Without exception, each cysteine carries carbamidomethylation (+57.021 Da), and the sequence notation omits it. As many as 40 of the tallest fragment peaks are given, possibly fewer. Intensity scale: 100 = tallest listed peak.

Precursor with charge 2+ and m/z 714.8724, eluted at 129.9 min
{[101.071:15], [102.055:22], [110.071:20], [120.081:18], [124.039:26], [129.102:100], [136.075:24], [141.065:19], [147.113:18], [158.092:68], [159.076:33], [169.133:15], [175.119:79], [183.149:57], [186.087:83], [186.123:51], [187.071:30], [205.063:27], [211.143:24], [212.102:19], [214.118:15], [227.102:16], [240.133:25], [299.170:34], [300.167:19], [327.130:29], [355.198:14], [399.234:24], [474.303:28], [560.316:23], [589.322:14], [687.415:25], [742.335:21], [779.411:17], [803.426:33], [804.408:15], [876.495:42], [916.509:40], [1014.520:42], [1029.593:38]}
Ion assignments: immonium E at 102.055, immonium F at 120.081, immonium Y at 136.075, y1-NH3 at 158.092, y1 at 175.119, b3-H2O at 300.167
Best hit: FGLRSYRGETSR
Confidence: 0.20
Could also be: (fo)-RIEAEDTGVAALR (confidence 0.05)

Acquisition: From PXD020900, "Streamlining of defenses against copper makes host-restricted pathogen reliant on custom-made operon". The sample was obtained from Bordetella bronchiseptica. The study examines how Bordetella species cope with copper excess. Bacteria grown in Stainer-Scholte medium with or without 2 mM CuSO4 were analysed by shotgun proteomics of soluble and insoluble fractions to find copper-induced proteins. Conditions of this sample: material: cells; medium: Stainer-Scholte medium. For digestion, trypsin was used. MS used: Q Exactive.